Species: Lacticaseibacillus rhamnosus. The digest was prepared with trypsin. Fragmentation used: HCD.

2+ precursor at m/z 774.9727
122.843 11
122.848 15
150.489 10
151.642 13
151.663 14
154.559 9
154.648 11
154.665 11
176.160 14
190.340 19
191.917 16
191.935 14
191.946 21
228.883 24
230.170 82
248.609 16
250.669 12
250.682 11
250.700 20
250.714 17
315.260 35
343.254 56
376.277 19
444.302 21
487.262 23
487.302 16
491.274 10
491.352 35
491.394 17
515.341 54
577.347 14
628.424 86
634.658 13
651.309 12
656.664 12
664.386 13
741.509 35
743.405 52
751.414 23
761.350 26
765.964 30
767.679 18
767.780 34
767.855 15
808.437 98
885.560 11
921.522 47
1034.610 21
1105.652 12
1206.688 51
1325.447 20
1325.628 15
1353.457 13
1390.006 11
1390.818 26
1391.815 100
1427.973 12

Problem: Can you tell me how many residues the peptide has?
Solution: Number of residues: 12.

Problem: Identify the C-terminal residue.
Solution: Residue: lysine (K).

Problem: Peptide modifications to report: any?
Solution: Yes, this peptide carries a TMT 6/10/11-plex tag on the N-terminus and a TMT 6/10/11-plex tag on K12.

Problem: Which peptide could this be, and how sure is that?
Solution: (+229.16)-ITALIGSSGSGK(+229.16) - firm, 99%

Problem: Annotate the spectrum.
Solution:
m/z 376.28: y1
m/z 577.35: y4
m/z 664.39: y5
m/z 751.41: y6
m/z 808.44: y7
m/z 921.52: y8
m/z 1034.61: y9
m/z 1105.65: y10
m/z 1206.69: y11
m/z 343.25: b1
m/z 444.30: b2
m/z 515.34: b3
m/z 628.42: b4
m/z 741.51: b5
m/z 885.56: b7
m/z 315.26: a1
m/z 765.96: parent-H2O++
m/z 230.17: intact tag

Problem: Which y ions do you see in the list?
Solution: y1, y4, y5, y6, y7, y8, y9, y10 and y11.

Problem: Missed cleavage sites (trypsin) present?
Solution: Missed sites: 0.

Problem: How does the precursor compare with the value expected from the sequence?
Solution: The calculated value is m/z 774.9717, and the resulting error is +1.3 ppm.